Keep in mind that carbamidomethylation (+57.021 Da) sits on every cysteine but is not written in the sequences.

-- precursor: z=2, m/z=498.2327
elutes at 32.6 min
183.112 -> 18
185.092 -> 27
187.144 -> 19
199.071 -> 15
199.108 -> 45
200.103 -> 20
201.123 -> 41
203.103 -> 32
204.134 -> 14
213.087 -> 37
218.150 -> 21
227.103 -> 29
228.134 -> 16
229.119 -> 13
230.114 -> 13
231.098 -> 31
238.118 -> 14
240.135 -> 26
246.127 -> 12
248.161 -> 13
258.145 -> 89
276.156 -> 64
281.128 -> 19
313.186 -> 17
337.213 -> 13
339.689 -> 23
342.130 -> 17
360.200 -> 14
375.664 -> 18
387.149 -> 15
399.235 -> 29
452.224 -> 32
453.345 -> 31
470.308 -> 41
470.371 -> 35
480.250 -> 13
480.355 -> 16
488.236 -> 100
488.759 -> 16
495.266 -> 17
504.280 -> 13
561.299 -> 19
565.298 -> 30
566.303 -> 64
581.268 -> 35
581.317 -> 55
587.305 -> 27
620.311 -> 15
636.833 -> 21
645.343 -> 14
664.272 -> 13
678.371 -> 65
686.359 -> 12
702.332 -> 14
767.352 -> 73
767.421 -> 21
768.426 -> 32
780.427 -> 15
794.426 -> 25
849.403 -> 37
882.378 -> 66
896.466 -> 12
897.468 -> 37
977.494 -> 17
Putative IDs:
1. IDWEYNR	very likely
Modified residues: none | Error: +0.0 ppm | Bond coverage: 4 of 6 | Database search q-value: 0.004 | Protein match: t-SNARE coiled-coil homology domain-containing protein (CTHT_0060980, G0SF67) | Location: 162-168 | Neutral mass: 994.451 Da | Residues the ladder does not order: Y5-R7
Peak assignments: 201.123: a2, 229.119: b2, 375.664: y5-17^2, 452.224: y3, 581.268: y4, 767.352: y5, 882.378: y6

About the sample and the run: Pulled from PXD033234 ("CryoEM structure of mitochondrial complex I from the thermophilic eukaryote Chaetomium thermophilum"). Sample from Thermochaetoides thermophila. Sample conditions: material: purified mitochondrial complex I. Proteins were digested with trypsin. MS instrument: Orbitrap Fusion Lumos | fragmentation: HCD.